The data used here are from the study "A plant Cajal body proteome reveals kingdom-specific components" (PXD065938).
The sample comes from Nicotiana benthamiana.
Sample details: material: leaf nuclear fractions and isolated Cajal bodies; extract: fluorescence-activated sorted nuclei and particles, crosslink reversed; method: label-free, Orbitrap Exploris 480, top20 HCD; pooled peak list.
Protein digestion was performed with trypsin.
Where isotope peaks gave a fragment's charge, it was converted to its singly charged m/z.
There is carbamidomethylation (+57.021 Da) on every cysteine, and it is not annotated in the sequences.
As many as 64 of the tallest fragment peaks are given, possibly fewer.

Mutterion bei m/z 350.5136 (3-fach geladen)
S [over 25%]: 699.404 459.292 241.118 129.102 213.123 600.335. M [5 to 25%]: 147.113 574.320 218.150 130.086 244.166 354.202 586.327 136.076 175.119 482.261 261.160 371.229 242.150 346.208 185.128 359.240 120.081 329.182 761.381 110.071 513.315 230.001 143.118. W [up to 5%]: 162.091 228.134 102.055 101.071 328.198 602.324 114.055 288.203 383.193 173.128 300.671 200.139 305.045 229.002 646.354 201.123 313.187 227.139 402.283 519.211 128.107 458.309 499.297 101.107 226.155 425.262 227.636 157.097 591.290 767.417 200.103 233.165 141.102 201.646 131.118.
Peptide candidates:
1. (+26)-VYDDEVRK: 0.40
Precursor neutral mass: 1048.519 Da
Fragment annotation:
m/z 147.113: y(1)
m/z 402.283: y(3)
m/z 201.646: y(3)++
m/z 646.354: y(5)
m/z 761.381: y(6)
m/z 519.211: b(4)
m/z 129.102: y(1)-H2O
m/z 130.086: y(1)-NH3
m/z 513.315: y(4)-H2O
m/z 261.160: a(2)
m/z 101.107: Imm-K
m/z 102.055: Imm-E
m/z 136.076: Imm-Y